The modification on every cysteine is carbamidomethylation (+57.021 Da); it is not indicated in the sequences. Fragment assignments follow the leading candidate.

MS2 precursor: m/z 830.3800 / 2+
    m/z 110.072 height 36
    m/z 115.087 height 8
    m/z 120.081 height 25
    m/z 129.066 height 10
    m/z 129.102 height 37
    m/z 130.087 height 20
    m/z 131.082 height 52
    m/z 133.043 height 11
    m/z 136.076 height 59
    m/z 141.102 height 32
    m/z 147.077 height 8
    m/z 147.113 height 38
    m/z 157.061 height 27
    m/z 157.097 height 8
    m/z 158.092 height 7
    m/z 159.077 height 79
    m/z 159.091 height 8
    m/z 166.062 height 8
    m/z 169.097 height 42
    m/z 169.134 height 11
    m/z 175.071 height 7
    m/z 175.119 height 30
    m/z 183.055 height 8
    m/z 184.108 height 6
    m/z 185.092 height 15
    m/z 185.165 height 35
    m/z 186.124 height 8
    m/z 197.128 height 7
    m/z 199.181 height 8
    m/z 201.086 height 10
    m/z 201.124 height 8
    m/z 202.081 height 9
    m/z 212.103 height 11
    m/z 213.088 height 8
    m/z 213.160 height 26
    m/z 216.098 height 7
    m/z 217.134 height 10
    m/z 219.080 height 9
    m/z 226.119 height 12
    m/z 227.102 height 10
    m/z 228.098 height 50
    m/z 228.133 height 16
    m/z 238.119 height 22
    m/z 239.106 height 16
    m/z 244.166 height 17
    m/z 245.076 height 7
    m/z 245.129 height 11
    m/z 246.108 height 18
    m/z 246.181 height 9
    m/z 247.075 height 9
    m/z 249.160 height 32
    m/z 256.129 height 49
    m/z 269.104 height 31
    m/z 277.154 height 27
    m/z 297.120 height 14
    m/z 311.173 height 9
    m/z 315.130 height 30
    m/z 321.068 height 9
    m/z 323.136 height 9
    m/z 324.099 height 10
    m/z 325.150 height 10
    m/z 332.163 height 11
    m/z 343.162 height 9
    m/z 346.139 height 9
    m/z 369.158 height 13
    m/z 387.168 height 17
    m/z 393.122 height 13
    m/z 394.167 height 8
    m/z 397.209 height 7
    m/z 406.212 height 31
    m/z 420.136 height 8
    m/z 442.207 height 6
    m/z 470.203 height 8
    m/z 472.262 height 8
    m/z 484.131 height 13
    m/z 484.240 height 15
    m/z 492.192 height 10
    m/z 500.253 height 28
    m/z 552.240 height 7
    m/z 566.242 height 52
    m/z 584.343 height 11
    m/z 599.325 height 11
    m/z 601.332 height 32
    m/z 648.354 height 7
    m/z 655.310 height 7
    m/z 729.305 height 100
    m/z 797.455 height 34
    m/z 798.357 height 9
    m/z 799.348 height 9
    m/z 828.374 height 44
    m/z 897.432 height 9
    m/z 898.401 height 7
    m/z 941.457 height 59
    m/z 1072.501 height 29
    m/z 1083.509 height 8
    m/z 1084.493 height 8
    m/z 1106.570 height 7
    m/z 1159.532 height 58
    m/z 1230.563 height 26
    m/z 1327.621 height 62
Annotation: 129.10 is y1-H2O, 130.09 is y1-NH3, 131.08 is a2, 133.04 is Imm-C(cam), 136.08 is Imm-Y, 141.10 is int PA-CO, 147.08 is int SS-CO, 147.11 is y1, 157.06 is int SS-H2O, 157.10 is int SP-CO, 159.08 is b2, 169.10 is int PA, 175.07 is int SS, 185.09 is int SP, 185.17 is int LV-CO, 213.16 is int LV, 219.08 is int SM, 228.10 is b3-H2O, 238.12 is int SPA-H2O, 246.11 is b3, 246.18 is y2, 256.13 is int SPA, 315.13 is b4-H2O, 321.07 is int CC, 324.10 is int YC, 332.16 is int SML, 343.16 is int ASSP, 387.17 is int PASM, 406.21 is y3, 420.14 is int CCV, 484.13 is int YCC, 500.25 is int PASML, 566.24 is y4, 599.33 is int PASMLV, 655.31 is y11-H2O++, 729.31 is y5, 828.37 is y6, 941.46 is y7, 1072.50 is y8, 1159.53 is y9, 1230.56 is y10, 1327.62 is y11
Sequences that fit:
1. SASSPASMLVYCCVK - 0.99
Molecular formula: C69H114N18O23S3
Mass error: -0.7 ppm
Explained intensity: 64%
Bond coverage: 13 of 14

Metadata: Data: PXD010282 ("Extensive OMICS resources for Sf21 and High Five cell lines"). The study covers Spodoptera frugiperda and Trichoplusia ni. Cell pellets lysed by sonication in RapiGest, reduced/alkylated, TCA precipitated, LysC/trypsin digested, HLB desalted, offline high-pH RP fractionation into 10 pooled fractions; nanoLC-MS/MS DDA HCD on Orbitrap Fusion Lumos. Experimental condition: strain: Sf21; material: cells; extract: tryptic peptides, high pH reversed-phase prefractionated; method: MaxQuant Andromeda peak list, HCD FTMS. The protease used was trypsin. These are deconvoluted peaks, so an ion of higher charge, the precursor included, can appear at its 1+ m/z.